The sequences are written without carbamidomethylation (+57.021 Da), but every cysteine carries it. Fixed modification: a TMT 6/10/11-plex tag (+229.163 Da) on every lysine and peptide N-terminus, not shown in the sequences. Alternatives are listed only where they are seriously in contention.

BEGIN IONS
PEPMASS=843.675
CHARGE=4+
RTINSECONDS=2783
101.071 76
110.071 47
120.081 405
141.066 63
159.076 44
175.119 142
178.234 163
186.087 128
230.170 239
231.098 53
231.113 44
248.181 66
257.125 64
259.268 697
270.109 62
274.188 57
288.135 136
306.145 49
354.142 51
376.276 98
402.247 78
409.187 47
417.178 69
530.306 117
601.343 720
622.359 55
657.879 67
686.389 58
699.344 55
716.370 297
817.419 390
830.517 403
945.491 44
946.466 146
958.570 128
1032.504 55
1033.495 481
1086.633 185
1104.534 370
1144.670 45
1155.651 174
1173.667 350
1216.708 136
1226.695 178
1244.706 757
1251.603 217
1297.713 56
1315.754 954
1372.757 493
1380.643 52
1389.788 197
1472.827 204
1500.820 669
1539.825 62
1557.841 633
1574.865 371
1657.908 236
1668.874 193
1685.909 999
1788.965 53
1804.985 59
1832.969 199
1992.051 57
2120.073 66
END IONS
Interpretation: KQ[+0.9840]NQQSAAGQGQFGTEFASETDAQQVR via the M+1 peak [high]
PTMs: deamidation on Q2 | Monoisotopic mass: 3369.6591 Da | Share of listed intensity explained: 76% | Protein match: Small, acid-soluble spore protein gamma-type (P84585) | Protein positions: 42-68 | Species: Bacillus subtilis | Neutral mass: 3370.671 Da (M+1 peak) | Order not fixed by the main ion series: K1-N3, A8-G9
Fragment assignments: Imm-Q at 101.071, Imm-F at 120.081, internal SA-H2O at 141.066, internal SA at 159.076, y1 at 175.119, internal GQ at 186.087, whole tag at 230.170, internal TE at 231.098, internal QQ at 257.125, y2 at 274.188, internal FGT-H2O at 288.135, internal FGT at 306.145, y3 at 402.247, y4 at 530.306, y5 at 601.343, y6-NH3 at 699.344, y6 at 716.370, y7 at 817.419, b3 at 830.517, b14²⁺ at 945.491, y8 at 946.466, b4 at 958.570, y9 at 1033.495, b5 at 1086.633, y10 at 1104.534, b6-H2O at 1155.651, b6 at 1173.667, a7 at 1216.708, b7-H2O at 1226.695, b7 at 1244.706, y11 at 1251.603, b9 at 1372.757, y12 at 1380.643, a10 at 1472.827, b10 at 1500.820, b11-H2O at 1539.825, b11 at 1557.841, a12 at 1657.908, b12-NH3 at 1668.874, b12 at 1685.909, a13 at 1804.985, b13 at 1832.969, b16 at 2120.073

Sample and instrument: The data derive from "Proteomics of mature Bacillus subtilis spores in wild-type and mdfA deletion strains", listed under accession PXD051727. The sample analysed here came from Bacillus subtilis PY79. Sample conditions: strain: PY79; material: mature spores; extract: high pH reversed-phase peptide fraction; fraction: 2. Digestion: trypsin. Instrument | Orbitrap Fusion.